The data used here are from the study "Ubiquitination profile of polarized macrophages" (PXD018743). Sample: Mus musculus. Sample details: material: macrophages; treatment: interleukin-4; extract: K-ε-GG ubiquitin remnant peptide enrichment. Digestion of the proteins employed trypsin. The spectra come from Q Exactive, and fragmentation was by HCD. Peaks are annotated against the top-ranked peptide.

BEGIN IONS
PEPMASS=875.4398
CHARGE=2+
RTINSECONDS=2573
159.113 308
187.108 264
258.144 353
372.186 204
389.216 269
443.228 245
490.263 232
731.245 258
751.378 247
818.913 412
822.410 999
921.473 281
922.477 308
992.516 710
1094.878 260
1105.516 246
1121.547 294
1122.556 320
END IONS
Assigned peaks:
y3 +NQK 389.216
y4 +T 490.263
y6 +NF 751.378
y7 +A 822.410
y8 +V 921.473
y9 +A 992.516
y10 +E 1121.547
b2 +SV 187.108
b3 +A 258.144
y3-NH3 372.186
a2 159.113
AEK[+114.0429] internal 443.228
y8 13C 922.477
y10 13C 1122.556
Ranked matches:
  SVAEK[+114.0429]EAVANFTNQK (near certain)
Mods: a diglycine remnant of ubiquitin on K5 | Chemical formula: C74H120N22O27 | Calculated mass: 1748.8693 Da | Error: -2.4 ppm | Explained intensity: 81% | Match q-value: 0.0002 | Species: Mus musculus | Order taken from the database: S1-V2, E4-K5, N10-F11, N13-K15